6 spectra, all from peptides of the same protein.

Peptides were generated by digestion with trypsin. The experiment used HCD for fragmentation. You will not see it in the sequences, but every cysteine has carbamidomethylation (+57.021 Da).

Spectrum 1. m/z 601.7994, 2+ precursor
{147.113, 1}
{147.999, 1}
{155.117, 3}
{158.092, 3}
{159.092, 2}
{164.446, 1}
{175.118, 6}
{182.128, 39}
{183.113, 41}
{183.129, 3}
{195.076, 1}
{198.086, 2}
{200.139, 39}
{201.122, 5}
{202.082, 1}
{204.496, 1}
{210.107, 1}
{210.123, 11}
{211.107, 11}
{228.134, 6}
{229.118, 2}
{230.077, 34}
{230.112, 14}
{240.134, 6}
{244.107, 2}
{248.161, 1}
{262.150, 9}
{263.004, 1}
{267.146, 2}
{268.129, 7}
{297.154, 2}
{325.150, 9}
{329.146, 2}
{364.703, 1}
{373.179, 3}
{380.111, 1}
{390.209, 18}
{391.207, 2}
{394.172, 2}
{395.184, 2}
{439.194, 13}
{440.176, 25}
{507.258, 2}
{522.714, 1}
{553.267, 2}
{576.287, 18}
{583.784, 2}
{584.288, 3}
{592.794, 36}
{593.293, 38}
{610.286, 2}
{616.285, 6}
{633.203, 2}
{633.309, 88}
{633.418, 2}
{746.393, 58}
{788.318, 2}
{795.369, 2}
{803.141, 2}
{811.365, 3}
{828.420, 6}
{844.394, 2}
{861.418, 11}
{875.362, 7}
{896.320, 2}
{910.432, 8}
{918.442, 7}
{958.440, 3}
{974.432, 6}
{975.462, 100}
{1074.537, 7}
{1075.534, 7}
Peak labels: 175.118 -> y_1 +R | 262.150 -> y_2 +S | 390.209 -> y_3 +Q | 576.287 -> y_4 +W | 633.309 -> y_5 +G | 746.393 -> y_6 +I | 861.418 -> y_7 +D | 918.442 -> y_8 +G | 975.462 -> y_9 +G | 1074.537 -> y_10 +V | 228.134 -> b_2 +QV | 158.092 -> y_1-17 | 373.179 -> y_3-17 | 616.285 -> y_5-17 | 844.394 -> y_7-17 | 958.440 -> y_9-17 | 210.123 -> b_2-18 | 211.107 -> b_2-17 | 267.146 -> b_3-18 | 268.129 -> b_3-17 | 325.150 -> b_4-17 | 439.194 -> b_5-18 | 440.176 -> b_5-17 | 610.286 -> b_7-17 | 795.369 -> b_8-18 | 200.139 -> a_2 | 592.794 -> precursor-18^2 | 201.122 -> internal DI-28 | 229.118 -> internal DI | 230.077 -> internal GGD | 244.107 -> internal GW | 329.146 -> internal VGGD | 159.092 -> imm W | 593.293 -> precursor-18^2 isotope | 1075.534 -> y_10 isotope
Proposed peptide: QVGGDIGWQSR, 0.99

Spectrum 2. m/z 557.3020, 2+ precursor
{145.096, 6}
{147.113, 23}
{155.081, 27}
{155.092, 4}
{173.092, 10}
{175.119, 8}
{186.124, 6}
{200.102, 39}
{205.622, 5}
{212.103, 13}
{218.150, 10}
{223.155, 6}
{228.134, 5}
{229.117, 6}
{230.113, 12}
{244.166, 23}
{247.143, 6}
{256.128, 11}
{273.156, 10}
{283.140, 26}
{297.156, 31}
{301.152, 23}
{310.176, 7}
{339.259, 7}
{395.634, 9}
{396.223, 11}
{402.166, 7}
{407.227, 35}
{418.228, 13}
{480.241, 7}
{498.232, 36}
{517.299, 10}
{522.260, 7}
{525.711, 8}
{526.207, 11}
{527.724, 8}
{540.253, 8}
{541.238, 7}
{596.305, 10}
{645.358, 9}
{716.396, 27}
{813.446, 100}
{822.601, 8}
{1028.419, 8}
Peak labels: 147.113 -> y_1 +K | 218.150 -> y_2 +A | 418.228 -> y_4 +AE | 517.299 -> y_5 +V | 645.358 -> y_6 +Q | 716.396 -> y_7 +A | 813.446 -> y_8 +P | 407.227 -> y_8^2 | 200.102 -> b_3 +AGA | 301.152 -> b_4 +T | 283.140 -> b_4-18 | 273.156 -> a_4 | 145.096 -> internal AT-28 | 155.081 -> internal AT-18 | 173.092 -> internal AT | 212.103 -> internal GAT-18 | 228.134 -> internal QV | 230.113 -> internal GAT | 297.156 -> internal PAQ | 396.223 -> internal PAQV | 596.305 -> internal PAQVAE
Proposed peptide: AGATPAQVAEAK, 0.90

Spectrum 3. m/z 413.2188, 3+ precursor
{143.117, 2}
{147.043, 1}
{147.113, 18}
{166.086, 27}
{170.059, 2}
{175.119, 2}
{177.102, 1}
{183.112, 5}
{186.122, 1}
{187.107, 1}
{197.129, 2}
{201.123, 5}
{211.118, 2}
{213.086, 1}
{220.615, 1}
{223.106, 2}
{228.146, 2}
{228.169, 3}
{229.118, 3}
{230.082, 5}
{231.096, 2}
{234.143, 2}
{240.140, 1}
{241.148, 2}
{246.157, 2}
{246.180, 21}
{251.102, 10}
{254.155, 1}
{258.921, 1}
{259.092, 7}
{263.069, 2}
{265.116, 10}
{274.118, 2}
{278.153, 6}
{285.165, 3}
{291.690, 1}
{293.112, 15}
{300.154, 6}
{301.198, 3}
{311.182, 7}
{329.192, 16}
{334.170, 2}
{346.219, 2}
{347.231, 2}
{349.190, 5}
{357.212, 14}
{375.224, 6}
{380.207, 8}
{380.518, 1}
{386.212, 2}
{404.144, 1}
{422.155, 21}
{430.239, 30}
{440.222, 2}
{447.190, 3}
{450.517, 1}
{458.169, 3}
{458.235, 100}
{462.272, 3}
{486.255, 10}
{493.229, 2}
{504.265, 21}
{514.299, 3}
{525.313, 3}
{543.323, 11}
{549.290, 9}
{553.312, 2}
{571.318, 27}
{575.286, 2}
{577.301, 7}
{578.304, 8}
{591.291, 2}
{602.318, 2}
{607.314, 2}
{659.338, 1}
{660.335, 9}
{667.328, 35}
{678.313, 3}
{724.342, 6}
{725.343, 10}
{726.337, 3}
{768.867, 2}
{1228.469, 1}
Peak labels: 147.113 -> y_1 +K | 246.180 -> y_2 +V | 375.224 -> y_3 +E | 504.265 -> y_4 +E | 667.328 -> y_5 +Y | 334.170 -> y_5^2 | 228.146 -> b_2 +RA | 329.192 -> b_3 +T | 458.235 -> b_4 +E | 571.318 -> b_5 +I | 228.169 -> y_2-18 | 357.212 -> y_3-18 | 486.255 -> y_4-18 | 211.118 -> b_2-17 | 311.182 -> b_3-18 | 440.222 -> b_4-18 | 220.615 -> b_4-18^2 | 553.312 -> b_5-18 | 301.198 -> a_3 | 430.239 -> a_4 | 543.323 -> a_5 | 201.123 -> internal EV-28 | 213.086 -> internal TE-18 | 229.118 -> internal EV | 231.096 -> internal TE | 259.092 -> internal EE | 265.116 -> internal YE-28 | 293.112 -> internal YE | 404.144 -> internal YEE-18 | 422.155 -> internal YEE
Proposed peptide: RATEIYEEVK, 0.99

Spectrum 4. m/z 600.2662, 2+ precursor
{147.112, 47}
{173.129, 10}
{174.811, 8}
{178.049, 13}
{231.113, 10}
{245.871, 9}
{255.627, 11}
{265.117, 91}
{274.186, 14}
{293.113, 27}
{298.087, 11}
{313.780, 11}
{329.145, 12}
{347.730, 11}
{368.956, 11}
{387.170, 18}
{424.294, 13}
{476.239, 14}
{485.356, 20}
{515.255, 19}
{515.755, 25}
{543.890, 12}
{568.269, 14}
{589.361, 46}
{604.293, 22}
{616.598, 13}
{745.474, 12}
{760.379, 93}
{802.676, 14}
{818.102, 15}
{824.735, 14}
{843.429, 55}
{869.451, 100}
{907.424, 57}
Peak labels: 147.112 -> y_1 +K | 476.239 -> y_4 +EAE | 604.293 -> y_5 +Q | 760.379 -> y_7 +GV | 907.424 -> y_8 +M(+15.99) | 293.113 -> b_2 +YE | 265.117 -> a_2 | 568.269 -> precursor-64^2 | 329.145 -> internal QEA
Proposed peptide: YEM(+15.99)GVQEAEK, 0.99

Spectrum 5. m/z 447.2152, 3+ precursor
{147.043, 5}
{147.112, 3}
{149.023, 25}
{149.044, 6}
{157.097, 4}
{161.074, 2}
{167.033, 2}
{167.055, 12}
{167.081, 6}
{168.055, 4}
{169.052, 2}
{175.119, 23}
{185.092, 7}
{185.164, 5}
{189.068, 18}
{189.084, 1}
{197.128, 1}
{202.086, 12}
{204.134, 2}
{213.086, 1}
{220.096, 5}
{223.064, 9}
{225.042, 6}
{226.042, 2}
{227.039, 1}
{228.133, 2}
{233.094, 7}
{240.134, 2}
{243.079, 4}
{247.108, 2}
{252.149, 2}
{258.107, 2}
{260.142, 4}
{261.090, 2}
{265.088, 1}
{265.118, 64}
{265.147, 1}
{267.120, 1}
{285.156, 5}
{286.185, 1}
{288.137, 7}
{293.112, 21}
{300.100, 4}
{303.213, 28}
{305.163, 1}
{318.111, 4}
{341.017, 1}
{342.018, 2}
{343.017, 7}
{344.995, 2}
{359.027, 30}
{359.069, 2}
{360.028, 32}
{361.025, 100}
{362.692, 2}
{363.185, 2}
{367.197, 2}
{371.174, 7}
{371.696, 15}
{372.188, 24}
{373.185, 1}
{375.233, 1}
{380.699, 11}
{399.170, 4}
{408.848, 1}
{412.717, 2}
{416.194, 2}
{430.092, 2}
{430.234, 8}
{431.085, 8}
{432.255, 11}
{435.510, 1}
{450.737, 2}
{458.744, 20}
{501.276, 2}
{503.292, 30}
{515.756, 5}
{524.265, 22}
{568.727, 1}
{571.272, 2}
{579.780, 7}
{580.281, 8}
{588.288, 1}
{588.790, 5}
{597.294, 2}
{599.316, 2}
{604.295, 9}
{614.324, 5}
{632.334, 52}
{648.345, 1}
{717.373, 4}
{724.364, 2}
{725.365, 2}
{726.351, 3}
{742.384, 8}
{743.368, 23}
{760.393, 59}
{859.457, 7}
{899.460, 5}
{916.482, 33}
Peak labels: 175.119 -> y_1 +R | 303.213 -> y_2 +K | 432.255 -> y_3 +E | 503.292 -> y_4 +A | 252.149 -> y_4^2 | 632.334 -> y_5 +E | 760.393 -> y_6 +Q | 380.699 -> y_6^2 | 859.457 -> y_7 +V | 430.234 -> y_7^2 | 916.482 -> y_8 +G | 458.744 -> y_8^2 | 524.265 -> y_9^2 +M | 588.790 -> y_10^2 +E | 293.112 -> b_2 +YE | 286.185 -> y_2-17 | 614.324 -> y_5-18 | 742.384 -> y_6-18 | 743.368 -> y_6-17 | 371.696 -> y_6-18^2 | 372.188 -> y_6-17^2 | 899.460 -> y_8-17 | 515.756 -> y_9-17^2 | 579.780 -> y_10-18^2 | 265.118 -> a_2 | 157.097 -> internal GV | 161.074 -> internal MG-28 | 189.068 -> internal MG | 228.133 -> internal VQ | 233.094 -> internal EM-28 | 243.079 -> internal EM-18 | 258.107 -> internal QE | 261.090 -> internal EM | 285.156 -> internal GVQ | 288.137 -> internal MGV | 300.100 -> internal EMG-18 | 318.111 -> internal EMG | 416.194 -> internal MGVQ | 580.281 -> y_10-18^2 isotope
Proposed peptide: YEMGVQEAEKR, 0.99

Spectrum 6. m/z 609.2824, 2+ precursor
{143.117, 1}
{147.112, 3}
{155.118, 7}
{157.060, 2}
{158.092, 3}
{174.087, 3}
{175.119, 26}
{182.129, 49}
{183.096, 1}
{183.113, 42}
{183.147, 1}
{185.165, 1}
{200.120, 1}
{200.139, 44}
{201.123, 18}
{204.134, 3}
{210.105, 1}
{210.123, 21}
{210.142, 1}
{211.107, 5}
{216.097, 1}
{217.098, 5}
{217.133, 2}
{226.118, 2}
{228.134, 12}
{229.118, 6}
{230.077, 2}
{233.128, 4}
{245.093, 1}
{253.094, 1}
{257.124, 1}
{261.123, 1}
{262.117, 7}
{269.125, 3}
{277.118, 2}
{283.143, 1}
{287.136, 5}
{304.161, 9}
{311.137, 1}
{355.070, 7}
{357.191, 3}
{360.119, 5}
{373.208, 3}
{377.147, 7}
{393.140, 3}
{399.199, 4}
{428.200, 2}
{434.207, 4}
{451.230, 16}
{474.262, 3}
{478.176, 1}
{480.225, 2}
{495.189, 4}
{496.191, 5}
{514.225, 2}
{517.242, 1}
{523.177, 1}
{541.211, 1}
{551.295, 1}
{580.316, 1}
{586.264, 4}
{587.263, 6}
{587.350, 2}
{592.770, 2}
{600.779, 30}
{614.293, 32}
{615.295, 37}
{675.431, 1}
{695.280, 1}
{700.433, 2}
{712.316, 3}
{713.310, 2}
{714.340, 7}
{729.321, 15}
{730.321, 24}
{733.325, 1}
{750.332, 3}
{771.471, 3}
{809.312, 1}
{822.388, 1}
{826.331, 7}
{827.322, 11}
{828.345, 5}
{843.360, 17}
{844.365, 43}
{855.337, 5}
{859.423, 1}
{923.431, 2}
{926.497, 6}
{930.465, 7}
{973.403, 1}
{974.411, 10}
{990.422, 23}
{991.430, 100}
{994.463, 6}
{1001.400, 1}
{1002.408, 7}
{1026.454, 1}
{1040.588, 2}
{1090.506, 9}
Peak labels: 175.119 -> y_1 +R | 304.161 -> y_2 +E | 451.230 -> y_3 +F | 614.293 -> y_4 +Y | 729.321 -> y_5 +D | 843.360 -> y_6 +N | 990.422 -> y_7 +F | 228.134 -> b_2 +QV | 158.092 -> y_1-17 | 287.136 -> y_2-17 | 434.207 -> y_3-17 | 826.331 -> y_6-17 | 973.403 -> y_7-17 | 210.123 -> b_2-18 | 211.107 -> b_2-17 | 357.191 -> b_3-18 | 586.264 -> b_5-18 | 200.139 -> a_2 | 377.147 -> internal FND | 393.140 -> internal NDY
Proposed peptide: QVFNDYFER, 0.99

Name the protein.
peptidylprolyl isomerase (B9G79_00065, A0A1Z3N3N2, Bdellovibrio bacteriovorus).

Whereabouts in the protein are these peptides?
YEMGVQEAEK (64-73), YEMGVQEAEKR (64-74), AGATPAQVAEAK (134-145), RATEIYEEVK (147-156), QVGGDIGWQSR (177-187), QVFNDYFER (246-254).

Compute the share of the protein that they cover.
Covered: 53 of 269 residues = 20%.